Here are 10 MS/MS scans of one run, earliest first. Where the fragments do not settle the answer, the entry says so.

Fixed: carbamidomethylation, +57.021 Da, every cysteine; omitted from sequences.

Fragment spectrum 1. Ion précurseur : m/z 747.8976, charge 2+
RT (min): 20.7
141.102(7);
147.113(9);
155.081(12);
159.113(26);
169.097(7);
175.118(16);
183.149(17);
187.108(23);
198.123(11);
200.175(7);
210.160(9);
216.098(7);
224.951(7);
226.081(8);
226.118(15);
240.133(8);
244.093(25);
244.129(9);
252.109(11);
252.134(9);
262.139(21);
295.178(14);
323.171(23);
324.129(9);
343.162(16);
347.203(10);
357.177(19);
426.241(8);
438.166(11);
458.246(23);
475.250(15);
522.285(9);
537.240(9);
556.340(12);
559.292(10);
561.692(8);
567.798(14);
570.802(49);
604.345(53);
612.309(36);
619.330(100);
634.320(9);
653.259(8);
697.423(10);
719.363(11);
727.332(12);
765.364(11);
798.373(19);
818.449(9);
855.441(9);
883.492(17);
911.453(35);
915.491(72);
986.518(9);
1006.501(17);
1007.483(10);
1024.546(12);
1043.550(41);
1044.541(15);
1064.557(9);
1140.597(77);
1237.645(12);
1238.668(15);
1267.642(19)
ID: SVAPPGAPVDKETAR (confidence 0.99)
Precursor mass error: -2.1 ppm
Matched intensity: 53%
Interpreted peaks:
141.102(7) "unknown";
147.113(9) "unknown";
155.081(12) "internal-PG";
159.113(26) "a2";
169.097(7) "b2-H2O";
175.118(16) "y1";
183.149(17) "unknown";
187.108(23) "b2";
198.123(11) "unknown";
200.175(7) "unknown";
210.160(9) "unknown";
216.098(7) "unknown";
224.951(7) "unknown";
226.081(8) "unknown";
226.118(15) "internal-PGA";
240.133(8) "b3-H2O";
244.093(25) "unknown";
244.129(9) "internal-DK";
252.109(11) "unknown";
252.134(9) "internal-PPG";
262.139(21) "unknown";
295.178(14) "unknown";
323.171(23) "internal-APPG";
324.129(9) "unknown";
343.162(16) "unknown";
347.203(10) "y3";
357.177(19) "unknown";
426.241(8) "unknown";
438.166(11) "unknown";
458.246(23) "y8^2+";
475.250(15) "unknown";
522.285(9) "y10^2+";
537.240(9) "unknown";
556.340(12) "unknown";
559.292(10) "unknown";
561.692(8) "unknown";
567.798(14) "unknown";
570.802(49) "y11^2+";
604.345(53) "y5";
612.309(36) "unknown";
619.330(100) "y12^2+";
634.320(9) "unknown";
653.259(8) "unknown";
697.423(10) "unknown";
719.363(11) "y6";
727.332(12) "unknown";
765.364(11) "unknown";
798.373(19) "unknown";
818.449(9) "y7";
855.441(9) "unknown";
883.492(17) "unknown";
911.453(35) "unknown";
915.491(72) "y8";
986.518(9) "y9";
1006.501(17) "unknown";
1007.483(10) "unknown";
1024.546(12) "unknown";
1043.550(41) "y10";
1044.541(15) "unknown";
1064.557(9) "unknown";
1140.597(77) "y11";
1237.645(12) "y12";
1238.668(15) "unknown";
1267.642(19) "unknown"

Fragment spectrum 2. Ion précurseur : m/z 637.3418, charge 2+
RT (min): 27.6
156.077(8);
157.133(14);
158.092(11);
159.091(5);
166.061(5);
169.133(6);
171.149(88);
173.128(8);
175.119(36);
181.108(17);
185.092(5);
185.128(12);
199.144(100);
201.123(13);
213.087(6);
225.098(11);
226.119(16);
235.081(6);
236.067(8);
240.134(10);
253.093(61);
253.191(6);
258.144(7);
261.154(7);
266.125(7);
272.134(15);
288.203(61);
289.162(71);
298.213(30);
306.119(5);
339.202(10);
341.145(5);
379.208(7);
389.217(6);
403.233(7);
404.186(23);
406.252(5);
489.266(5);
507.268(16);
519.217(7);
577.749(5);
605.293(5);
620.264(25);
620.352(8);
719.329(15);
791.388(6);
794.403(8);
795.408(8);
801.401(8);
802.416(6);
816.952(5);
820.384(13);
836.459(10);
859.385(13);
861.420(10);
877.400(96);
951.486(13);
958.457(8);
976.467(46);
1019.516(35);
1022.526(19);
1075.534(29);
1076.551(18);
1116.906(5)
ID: VVVGVITNSDDR (confidence 0.50)
Interpreted peaks:
156.077(8) "unknown";
157.133(14) "unknown";
158.092(11) "y1-NH3";
159.091(5) "unknown";
166.061(5) "unknown";
169.133(6) "unknown";
171.149(88) "a2";
173.128(8) "unknown";
175.119(36) "y1";
181.108(17) "unknown";
185.092(5) "unknown";
185.128(12) "unknown";
199.144(100) "b2";
201.123(13) "unknown";
213.087(6) "unknown";
225.098(11) "unknown";
226.119(16) "unknown";
235.081(6) "unknown";
236.067(8) "unknown";
240.134(10) "unknown";
253.093(61) "unknown";
253.191(6) "unknown";
258.144(7) "unknown";
261.154(7) "unknown";
266.125(7) "unknown";
272.134(15) "y2-H2O";
288.203(61) "unknown";
289.162(71) "unknown";
298.213(30) "b3";
306.119(5) "unknown";
339.202(10) "unknown";
341.145(5) "unknown";
379.208(7) "unknown";
389.217(6) "unknown";
403.233(7) "unknown";
404.186(23) "unknown";
406.252(5) "unknown";
489.266(5) "unknown";
507.268(16) "unknown";
519.217(7) "unknown";
577.749(5) "unknown";
605.293(5) "unknown";
620.264(25) "unknown";
620.352(8) "unknown";
719.329(15) "unknown";
791.388(6) "unknown";
794.403(8) "unknown";
795.408(8) "unknown";
801.401(8) "unknown";
802.416(6) "unknown";
816.952(5) "unknown";
820.384(13) "y7";
836.459(10) "unknown";
859.385(13) "unknown";
861.420(10) "unknown";
877.400(96) "unknown";
951.486(13) "unknown";
958.457(8) "y9-H2O";
976.467(46) "y9";
1019.516(35) "unknown";
1022.526(19) "unknown";
1075.534(29) "y10";
1076.551(18) "unknown";
1116.906(5) "unknown"

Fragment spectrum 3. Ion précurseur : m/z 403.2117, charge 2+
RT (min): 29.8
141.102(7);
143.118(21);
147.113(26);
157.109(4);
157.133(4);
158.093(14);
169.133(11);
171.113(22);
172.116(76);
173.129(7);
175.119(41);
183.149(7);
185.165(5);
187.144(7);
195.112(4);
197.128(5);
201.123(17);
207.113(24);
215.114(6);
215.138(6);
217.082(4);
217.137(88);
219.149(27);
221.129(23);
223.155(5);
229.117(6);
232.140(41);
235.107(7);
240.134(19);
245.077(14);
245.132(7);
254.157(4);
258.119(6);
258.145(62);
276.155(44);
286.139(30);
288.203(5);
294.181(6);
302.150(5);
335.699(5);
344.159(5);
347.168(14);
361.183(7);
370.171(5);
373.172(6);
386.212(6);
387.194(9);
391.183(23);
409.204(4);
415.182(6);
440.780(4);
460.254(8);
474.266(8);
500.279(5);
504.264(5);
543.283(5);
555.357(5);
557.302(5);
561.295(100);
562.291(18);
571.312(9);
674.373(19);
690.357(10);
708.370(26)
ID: MLGLDEK (confidence 0.90)
Precursor mass error: +4.6 ppm
Matched intensity: 41%
Interpreted peaks:
141.102(7) "unknown";
143.118(21) "unknown";
147.113(26) "y1";
157.109(4) "unknown";
157.133(4) "unknown";
158.093(14) "unknown";
169.133(11) "unknown";
171.113(22) "unknown";
172.116(76) "unknown";
173.129(7) "unknown";
175.119(41) "unknown";
183.149(7) "unknown";
185.165(5) "unknown";
187.144(7) "unknown";
195.112(4) "unknown";
197.128(5) "unknown";
201.123(17) "unknown";
207.113(24) "unknown";
215.114(6) "unknown";
215.138(6) "unknown";
217.082(4) "unknown";
217.137(88) "a2";
219.149(27) "unknown";
221.129(23) "unknown";
223.155(5) "unknown";
229.117(6) "unknown";
232.140(41) "unknown";
235.107(7) "unknown";
240.134(19) "unknown";
245.077(14) "unknown";
245.132(7) "b2";
254.157(4) "unknown";
258.119(6) "unknown";
258.145(62) "y2-H2O";
276.155(44) "y2";
286.139(30) "internal-GLD";
288.203(5) "unknown";
294.181(6) "unknown";
302.150(5) "b3";
335.699(5) "unknown";
344.159(5) "unknown";
347.168(14) "unknown";
361.183(7) "unknown";
370.171(5) "unknown";
373.172(6) "y3-H2O";
386.212(6) "unknown";
387.194(9) "unknown";
391.183(23) "y3";
409.204(4) "unknown";
415.182(6) "internal-GLDE";
440.780(4) "unknown";
460.254(8) "unknown";
474.266(8) "unknown";
500.279(5) "unknown";
504.264(5) "y4";
543.283(5) "y5-H2O";
555.357(5) "unknown";
557.302(5) "unknown";
561.295(100) "y5";
562.291(18) "unknown";
571.312(9) "unknown";
674.373(19) "y6";
690.357(10) "unknown";
708.370(26) "unknown"

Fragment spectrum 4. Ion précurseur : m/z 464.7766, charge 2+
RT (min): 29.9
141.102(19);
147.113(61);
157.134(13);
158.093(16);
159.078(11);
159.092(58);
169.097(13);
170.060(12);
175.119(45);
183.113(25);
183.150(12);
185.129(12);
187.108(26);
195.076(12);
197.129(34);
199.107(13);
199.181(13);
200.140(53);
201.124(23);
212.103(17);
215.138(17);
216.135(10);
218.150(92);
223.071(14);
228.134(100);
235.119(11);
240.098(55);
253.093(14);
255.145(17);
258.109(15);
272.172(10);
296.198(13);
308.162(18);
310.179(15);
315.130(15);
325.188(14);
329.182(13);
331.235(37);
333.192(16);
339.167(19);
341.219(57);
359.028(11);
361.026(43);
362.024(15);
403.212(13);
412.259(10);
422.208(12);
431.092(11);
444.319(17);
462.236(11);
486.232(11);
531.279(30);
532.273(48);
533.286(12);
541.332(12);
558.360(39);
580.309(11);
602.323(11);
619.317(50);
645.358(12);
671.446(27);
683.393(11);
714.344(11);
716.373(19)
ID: EQINLIAK (confidence 0.95)
Precursor mass error: -0.3 ppm
Matched intensity: 34%
Interpreted peaks:
141.102(19) "unknown";
147.113(61) "y1";
157.134(13) "unknown";
158.093(16) "unknown";
159.078(11) "unknown";
159.092(58) "unknown";
169.097(13) "unknown";
170.060(12) "unknown";
175.119(45) "unknown";
183.113(25) "unknown";
183.150(12) "unknown";
185.129(12) "unknown";
187.108(26) "unknown";
195.076(12) "unknown";
197.129(34) "unknown";
199.107(13) "unknown";
199.181(13) "unknown";
200.140(53) "y2-H2O";
201.124(23) "y2-NH3";
212.103(17) "unknown";
215.138(17) "unknown";
216.135(10) "unknown";
218.150(92) "y2";
223.071(14) "unknown";
228.134(100) "unknown";
235.119(11) "unknown";
240.098(55) "b2-H2O";
253.093(14) "unknown";
255.145(17) "unknown";
258.109(15) "b2";
272.172(10) "unknown";
296.198(13) "unknown";
308.162(18) "unknown";
310.179(15) "unknown";
315.130(15) "unknown";
325.188(14) "unknown";
329.182(13) "unknown";
331.235(37) "y3";
333.192(16) "unknown";
339.167(19) "unknown";
341.219(57) "internal-INL";
359.028(11) "unknown";
361.026(43) "unknown";
362.024(15) "unknown";
403.212(13) "unknown";
412.259(10) "internal-NLIA";
422.208(12) "unknown";
431.092(11) "unknown";
444.319(17) "y4";
462.236(11) "unknown";
486.232(11) "unknown";
531.279(30) "unknown";
532.273(48) "unknown";
533.286(12) "unknown";
541.332(12) "y5-NH3";
558.360(39) "y5";
580.309(11) "b5-H2O";
602.323(11) "unknown";
619.317(50) "unknown";
645.358(12) "unknown";
671.446(27) "y6";
683.393(11) "unknown";
714.344(11) "unknown";
716.373(19) "unknown"

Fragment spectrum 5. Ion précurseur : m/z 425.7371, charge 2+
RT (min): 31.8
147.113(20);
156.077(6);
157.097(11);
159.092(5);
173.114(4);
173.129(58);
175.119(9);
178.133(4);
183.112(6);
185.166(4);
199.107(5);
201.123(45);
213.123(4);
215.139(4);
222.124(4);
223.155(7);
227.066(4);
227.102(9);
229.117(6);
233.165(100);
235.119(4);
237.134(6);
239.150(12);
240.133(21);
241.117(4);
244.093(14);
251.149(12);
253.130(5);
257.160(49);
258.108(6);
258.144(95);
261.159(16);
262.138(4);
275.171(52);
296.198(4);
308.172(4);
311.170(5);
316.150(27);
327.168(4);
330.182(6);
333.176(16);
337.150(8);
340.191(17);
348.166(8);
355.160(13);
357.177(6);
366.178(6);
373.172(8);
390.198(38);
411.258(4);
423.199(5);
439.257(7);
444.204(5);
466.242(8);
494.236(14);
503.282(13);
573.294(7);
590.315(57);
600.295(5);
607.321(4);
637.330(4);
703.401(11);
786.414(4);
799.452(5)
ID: FLSLDQK (confidence 0.98)
Precursor mass error: +0.0 ppm
Matched intensity: 68%
Interpreted peaks:
147.113(20) "y1";
156.077(6) "unknown";
157.097(11) "unknown";
159.092(5) "unknown";
173.114(4) "unknown";
173.129(58) "internal-LS-CO";
175.119(9) "unknown";
178.133(4) "unknown";
183.112(6) "internal-LS-H2O";
185.166(4) "unknown";
199.107(5) "unknown";
201.123(45) "internal-LS";
213.123(4) "unknown";
215.139(4) "unknown";
222.124(4) "unknown";
223.155(7) "unknown";
227.066(4) "unknown";
227.102(9) "unknown";
229.117(6) "internal-LD";
233.165(100) "a2";
235.119(4) "unknown";
237.134(6) "unknown";
239.150(12) "unknown";
240.133(21) "unknown";
241.117(4) "unknown";
244.093(14) "internal-DQ";
251.149(12) "unknown";
253.130(5) "unknown";
257.160(49) "y2-H2O";
258.108(6) "unknown";
258.144(95) "y2-NH3";
261.159(16) "b2";
262.138(4) "unknown";
275.171(52) "y2";
296.198(4) "unknown";
308.172(4) "unknown";
311.170(5) "unknown";
316.150(27) "internal-SLD";
327.168(4) "unknown";
330.182(6) "b3-H2O";
333.176(16) "unknown";
337.150(8) "unknown";
340.191(17) "unknown";
348.166(8) "unknown";
355.160(13) "unknown";
357.177(6) "internal-LDQ";
366.178(6) "unknown";
373.172(8) "y3-NH3";
390.198(38) "y3";
411.258(4) "unknown";
423.199(5) "unknown";
439.257(7) "unknown";
444.204(5) "unknown";
466.242(8) "unknown";
494.236(14) "unknown";
503.282(13) "y4";
573.294(7) "y5-NH3";
590.315(57) "y5";
600.295(5) "unknown";
607.321(4) "unknown";
637.330(4) "unknown";
703.401(11) "y6";
786.414(4) "unknown";
799.452(5) "unknown"

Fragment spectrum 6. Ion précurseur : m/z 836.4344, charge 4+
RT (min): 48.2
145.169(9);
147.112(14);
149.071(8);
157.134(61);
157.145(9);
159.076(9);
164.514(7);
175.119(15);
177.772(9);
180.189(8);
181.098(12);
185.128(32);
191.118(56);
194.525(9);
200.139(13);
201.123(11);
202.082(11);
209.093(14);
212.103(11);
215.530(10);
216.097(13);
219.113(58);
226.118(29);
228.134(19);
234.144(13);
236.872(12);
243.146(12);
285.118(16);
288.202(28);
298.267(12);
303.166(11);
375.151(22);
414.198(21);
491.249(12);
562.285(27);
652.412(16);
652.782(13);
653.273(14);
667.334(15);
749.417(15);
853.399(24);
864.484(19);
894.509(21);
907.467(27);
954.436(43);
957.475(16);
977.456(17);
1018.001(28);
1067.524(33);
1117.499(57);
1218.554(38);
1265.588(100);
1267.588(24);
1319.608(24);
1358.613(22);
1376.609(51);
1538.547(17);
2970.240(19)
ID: FAINSTIVQHVVPTSQLNKPTTTSTDAEGASK (confidence 0.60)
Interpreted peaks:
145.169(9) "unknown";
147.112(14) "y1";
149.071(8) "unknown";
157.134(61) "unknown";
157.145(9) "unknown";
159.076(9) "unknown";
164.514(7) "unknown";
175.119(15) "unknown";
177.772(9) "unknown";
180.189(8) "unknown";
181.098(12) "unknown";
185.128(32) "unknown";
191.118(56) "a2";
194.525(9) "unknown";
200.139(13) "unknown";
201.123(11) "unknown";
202.082(11) "unknown";
209.093(14) "unknown";
212.103(11) "unknown";
215.530(10) "unknown";
216.097(13) "internal-GAS";
219.113(58) "b2";
226.118(29) "unknown";
228.134(19) "unknown";
234.144(13) "y2";
236.872(12) "unknown";
243.146(12) "unknown";
285.118(16) "unknown";
288.202(28) "unknown";
298.267(12) "unknown";
303.166(11) "unknown";
375.151(22) "internal-STDA";
414.198(21) "internal-PTSQ";
491.249(12) "y5";
562.285(27) "y6";
652.412(16) "unknown";
652.782(13) "unknown";
653.273(14) "unknown";
667.334(15) "unknown";
749.417(15) "unknown";
853.399(24) "unknown";
864.484(19) "unknown";
894.509(21) "unknown";
907.467(27) "unknown";
954.436(43) "unknown";
957.475(16) "unknown";
977.456(17) "unknown";
1018.001(28) "unknown";
1067.524(33) "unknown";
1117.499(57) "unknown";
1218.554(38) "unknown";
1265.588(100) "y13";
1267.588(24) "unknown";
1319.608(24) "unknown";
1358.613(22) "unknown";
1376.609(51) "unknown";
1538.547(17) "unknown";
2970.240(19) "unknown"

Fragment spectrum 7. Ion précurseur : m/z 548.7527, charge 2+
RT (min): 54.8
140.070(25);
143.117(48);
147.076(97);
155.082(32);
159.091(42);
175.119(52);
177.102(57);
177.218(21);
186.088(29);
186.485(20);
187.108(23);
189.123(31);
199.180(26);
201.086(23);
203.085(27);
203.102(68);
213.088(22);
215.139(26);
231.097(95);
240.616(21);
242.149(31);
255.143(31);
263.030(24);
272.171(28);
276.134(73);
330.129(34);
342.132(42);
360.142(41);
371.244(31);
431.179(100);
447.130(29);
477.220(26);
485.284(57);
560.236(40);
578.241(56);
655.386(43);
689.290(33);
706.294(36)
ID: no confident match

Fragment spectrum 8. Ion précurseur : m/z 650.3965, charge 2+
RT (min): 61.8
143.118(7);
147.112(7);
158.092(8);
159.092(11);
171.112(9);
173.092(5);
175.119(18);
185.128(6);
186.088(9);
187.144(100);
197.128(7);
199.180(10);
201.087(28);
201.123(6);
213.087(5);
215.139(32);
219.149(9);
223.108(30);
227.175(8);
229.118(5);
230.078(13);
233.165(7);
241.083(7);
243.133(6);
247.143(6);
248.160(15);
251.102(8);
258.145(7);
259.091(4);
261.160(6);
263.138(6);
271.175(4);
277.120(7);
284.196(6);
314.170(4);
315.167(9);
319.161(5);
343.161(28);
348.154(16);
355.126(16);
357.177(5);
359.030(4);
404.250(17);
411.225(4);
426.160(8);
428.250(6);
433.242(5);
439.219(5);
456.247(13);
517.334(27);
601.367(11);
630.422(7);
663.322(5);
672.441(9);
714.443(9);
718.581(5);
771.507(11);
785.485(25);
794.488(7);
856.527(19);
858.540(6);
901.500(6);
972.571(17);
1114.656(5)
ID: not identified

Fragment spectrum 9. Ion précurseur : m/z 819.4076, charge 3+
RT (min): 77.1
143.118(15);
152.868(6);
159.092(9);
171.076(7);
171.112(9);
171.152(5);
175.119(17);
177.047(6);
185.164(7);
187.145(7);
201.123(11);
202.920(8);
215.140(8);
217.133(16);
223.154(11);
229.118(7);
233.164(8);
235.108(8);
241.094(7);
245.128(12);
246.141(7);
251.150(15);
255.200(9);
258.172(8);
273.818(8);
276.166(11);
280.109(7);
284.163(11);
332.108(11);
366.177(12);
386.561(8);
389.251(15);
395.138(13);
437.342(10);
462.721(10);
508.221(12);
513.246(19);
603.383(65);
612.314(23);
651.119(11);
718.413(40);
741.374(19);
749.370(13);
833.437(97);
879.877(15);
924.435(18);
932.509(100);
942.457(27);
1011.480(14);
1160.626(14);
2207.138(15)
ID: STLSCFLQTDGSGGIVDDTIITR (confidence 0.90)
Precursor mass error: +4.4 ppm
Matched intensity: 54%
Interpreted peaks:
143.118(15) "internal-GI-CO";
152.868(6) "unknown";
159.092(9) "unknown";
171.076(7) "b2-H2O";
171.112(9) "internal-GI";
171.152(5) "unknown";
175.119(17) "y1";
177.047(6) "unknown";
185.164(7) "unknown";
187.145(7) "internal-TL-CO";
201.123(11) "internal-LS";
202.920(8) "unknown";
215.140(8) "internal-TL";
217.133(16) "unknown";
223.154(11) "unknown";
229.118(7) "unknown";
233.164(8) "unknown";
235.108(8) "unknown";
241.094(7) "unknown";
245.128(12) "unknown";
246.141(7) "unknown";
251.150(15) "unknown";
255.200(9) "unknown";
258.172(8) "unknown";
273.818(8) "unknown";
276.166(11) "y2";
280.109(7) "unknown";
284.163(11) "b3-H2O";
332.108(11) "internal-DDT";
366.177(12) "unknown";
386.561(8) "unknown";
389.251(15) "y3";
395.138(13) "internal-SCF";
437.342(10) "unknown";
462.721(10) "unknown";
508.221(12) "internal-LSCF";
513.246(19) "unknown";
603.383(65) "y5";
612.314(23) "unknown";
651.119(11) "unknown";
718.413(40) "y6";
741.374(19) "unknown";
749.370(13) "unknown";
833.437(97) "y7";
879.877(15) "unknown";
924.435(18) "unknown";
932.509(100) "y8";
942.457(27) "unknown";
1011.480(14) "unknown";
1160.626(14) "unknown";
2207.138(15) "unknown"

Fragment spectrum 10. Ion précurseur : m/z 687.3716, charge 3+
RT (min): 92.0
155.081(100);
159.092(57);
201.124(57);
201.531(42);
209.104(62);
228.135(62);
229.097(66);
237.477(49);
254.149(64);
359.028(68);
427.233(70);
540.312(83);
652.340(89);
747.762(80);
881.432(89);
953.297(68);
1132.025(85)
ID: QAVQLEDLPGVIEQLHASL (confidence 0.40)
Interpreted peaks:
155.081(100) "unknown";
159.092(57) "unknown";
201.124(57) "y2-H2O";
201.531(42) "unknown";
209.104(62) "unknown";
228.135(62) "unknown";
229.097(66) "unknown";
237.477(49) "unknown";
254.149(64) "internal-PGV";
359.028(68) "unknown";
427.233(70) "b4";
540.312(83) "b5";
652.340(89) "b6-NH3";
747.762(80) "unknown";
881.432(89) "unknown";
953.297(68) "unknown";
1132.025(85) "unknown"

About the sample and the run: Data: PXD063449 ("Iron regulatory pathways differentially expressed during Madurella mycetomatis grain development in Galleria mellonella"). Species sampled: Madurella mycetomatis. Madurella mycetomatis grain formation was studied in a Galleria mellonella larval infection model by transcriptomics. Experimental condition: strain: MM55; material: mycelia; treatment: iron limitation; time: 7 days; medium: iron-deplete yeast nitrogen base with glucose and glutamine, pH 6.5; extract: SDS lysate, FASP tryptic digest. The protease used was trypsin. These are HCD spectra acquired on Q Exactive.